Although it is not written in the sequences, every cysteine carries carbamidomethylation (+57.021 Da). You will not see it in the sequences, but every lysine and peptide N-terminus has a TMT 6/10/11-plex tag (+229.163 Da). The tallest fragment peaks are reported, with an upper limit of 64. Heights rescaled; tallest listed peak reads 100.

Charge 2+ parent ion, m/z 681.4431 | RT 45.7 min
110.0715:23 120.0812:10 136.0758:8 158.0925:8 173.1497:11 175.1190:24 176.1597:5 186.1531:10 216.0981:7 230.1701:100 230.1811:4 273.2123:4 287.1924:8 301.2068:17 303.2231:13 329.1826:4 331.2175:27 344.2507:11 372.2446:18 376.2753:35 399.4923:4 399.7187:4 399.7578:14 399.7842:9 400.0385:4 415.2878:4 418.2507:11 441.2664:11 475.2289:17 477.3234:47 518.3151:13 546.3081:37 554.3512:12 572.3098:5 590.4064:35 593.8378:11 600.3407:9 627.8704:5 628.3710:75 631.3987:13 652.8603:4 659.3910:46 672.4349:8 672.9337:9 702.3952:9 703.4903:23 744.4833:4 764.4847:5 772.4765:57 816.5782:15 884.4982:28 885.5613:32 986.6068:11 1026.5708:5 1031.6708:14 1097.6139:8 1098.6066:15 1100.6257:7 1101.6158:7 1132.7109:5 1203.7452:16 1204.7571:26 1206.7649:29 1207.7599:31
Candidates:
1. TSQLLITK (weak)
2. TSQLLLTK (weak)
Measured neutral mass: 1360.872 Da
Ion assignments for the leading candidate:
110.0715 23 unassigned
120.0812 10 unassigned
136.0758 8 unassigned
158.0925 8 unassigned
173.1497 11 unassigned
175.1190 24 unassigned
176.1597 5 unassigned
186.1531 10 unassigned
216.0981 7 internal SQ
230.1701 100 tag ion
230.1811 4 unassigned
273.2123 4 unassigned
287.1924 8 unassigned
301.2068 17 unassigned
303.2231 13 a1
329.1826 4 internal SQL
331.2175 27 b1
344.2507 11 unassigned
372.2446 18 unassigned
376.2753 35 y1
399.4923 4 unassigned
399.7187 4 unassigned
399.7578 14 unassigned
399.7842 9 y5-H2O++
400.0385 4 unassigned
415.2878 4 unassigned
418.2507 11 b2
441.2664 11 unassigned
475.2289 17 unassigned
477.3234 47 y2
518.3151 13 a3
546.3081 37 b3
554.3512 12 unassigned
572.3098 5 unassigned
590.4064 35 y3
593.8378 11 unassigned
600.3407 9 unassigned
627.8704 5 unassigned
628.3710 75 unassigned
631.3987 13 a4
652.8603 4 unassigned
659.3910 46 b4
672.4349 8 precursor-H2O++
672.9337 9 precursor-NH3++
702.3952 9 unassigned
703.4903 23 y4
744.4833 4 a5
764.4847 5 unassigned
772.4765 57 b5
816.5782 15 y5
884.4982 28 unassigned
885.5613 32 b6
986.6068 11 b7
1026.5708 5 unassigned
1031.6708 14 y7
1097.6139 8 unassigned
1098.6066 15 unassigned
1100.6257 7 unassigned
1101.6158 7 unassigned
1132.7109 5 unassigned
1203.7452 16 unassigned
1204.7571 26 unassigned
1206.7649 29 unassigned
1207.7599 31 unassigned

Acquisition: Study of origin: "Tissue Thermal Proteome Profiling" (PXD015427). Source organism: Rattus norvegicus. Heated tissue or blood lysates processed with modified SP3, trypsin digestion, TMT10 labelling; shotgun LC-MS/MS on Q Exactive and Orbitrap Fusion Lumos. The enzyme used for digestion was trypsin. MS/MS fragmentation: HCD.